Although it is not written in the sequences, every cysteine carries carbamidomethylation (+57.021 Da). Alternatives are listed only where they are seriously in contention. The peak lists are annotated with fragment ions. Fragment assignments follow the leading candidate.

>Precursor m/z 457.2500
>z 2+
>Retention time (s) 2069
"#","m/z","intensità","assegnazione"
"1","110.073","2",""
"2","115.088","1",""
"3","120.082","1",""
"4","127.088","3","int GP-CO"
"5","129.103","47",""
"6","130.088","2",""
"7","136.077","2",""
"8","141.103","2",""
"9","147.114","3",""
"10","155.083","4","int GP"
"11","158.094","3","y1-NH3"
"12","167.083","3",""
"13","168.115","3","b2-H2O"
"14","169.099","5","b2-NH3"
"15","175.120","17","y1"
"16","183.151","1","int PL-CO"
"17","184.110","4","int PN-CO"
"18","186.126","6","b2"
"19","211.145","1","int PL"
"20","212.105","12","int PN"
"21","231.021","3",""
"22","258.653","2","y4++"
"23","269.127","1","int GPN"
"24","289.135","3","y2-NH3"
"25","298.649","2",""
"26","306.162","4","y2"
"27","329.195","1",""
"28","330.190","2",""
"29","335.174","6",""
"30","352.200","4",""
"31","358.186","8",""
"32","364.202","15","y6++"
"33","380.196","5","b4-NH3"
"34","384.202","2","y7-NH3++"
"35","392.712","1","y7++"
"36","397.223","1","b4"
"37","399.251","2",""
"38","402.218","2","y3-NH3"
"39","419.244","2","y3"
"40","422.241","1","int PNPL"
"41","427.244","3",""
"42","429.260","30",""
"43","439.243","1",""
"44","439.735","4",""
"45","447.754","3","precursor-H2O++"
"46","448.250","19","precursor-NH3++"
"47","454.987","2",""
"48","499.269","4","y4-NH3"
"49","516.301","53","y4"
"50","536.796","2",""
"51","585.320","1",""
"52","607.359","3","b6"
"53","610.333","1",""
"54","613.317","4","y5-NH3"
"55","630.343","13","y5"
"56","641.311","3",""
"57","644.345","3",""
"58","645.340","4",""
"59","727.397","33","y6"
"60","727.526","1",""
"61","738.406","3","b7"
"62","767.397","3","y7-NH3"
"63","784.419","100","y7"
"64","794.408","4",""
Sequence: KGPNPLMR with an M+1 precursor
How sure: 90%
Modified residues: none
Molecular formula: C39H69N13O10S
Share of listed intensity explained: 69%
Bond coverage: 7 of 7
Taxon: Homo sapiens
Measured neutral mass: 912.485 Da (M+1 peak)
Residues the ladder does not order: none

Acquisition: The origin of the sample is Homo sapiens. Cleavage enzyme: trypsin. Note that fragmentation was by HCD.